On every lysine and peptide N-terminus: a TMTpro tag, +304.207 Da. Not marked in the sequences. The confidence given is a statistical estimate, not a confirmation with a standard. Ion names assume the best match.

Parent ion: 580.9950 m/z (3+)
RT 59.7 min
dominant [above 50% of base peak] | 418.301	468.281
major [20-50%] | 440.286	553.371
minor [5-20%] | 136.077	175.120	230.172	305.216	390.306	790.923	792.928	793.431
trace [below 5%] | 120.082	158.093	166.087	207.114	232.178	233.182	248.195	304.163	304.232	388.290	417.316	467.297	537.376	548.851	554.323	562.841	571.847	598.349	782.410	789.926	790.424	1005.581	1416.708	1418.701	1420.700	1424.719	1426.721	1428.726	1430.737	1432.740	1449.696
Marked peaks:
y1: 175.120
y2: 304.163
y6^2: 554.323
b5^2: 598.349
y1-17: 158.093
whole tag: 305.216
Ranked matches: {"EAEEKLEER": "90%"}
Modified residues: only the fixed ones
Calculated mass: 1739.9551 Da
Mass error: +4.6 ppm
Share of listed intensity explained: 9%
Bonds covered: 4 of 8
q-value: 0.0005
Protein match: Axin-1 (Axin1, O35625)
Species: Mus musculus
Residues whose order the peaks leave open: E1-E3, E4-K5, L6-E7

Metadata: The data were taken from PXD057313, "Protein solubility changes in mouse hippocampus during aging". Sample: Mus musculus. Conditions of this sample: run type: fraction series; material: hippocampus; fraction: 15. Digestion was done with trypsin. Note that the data were acquired on Orbitrap Exploris 480 with HCD fragmentation.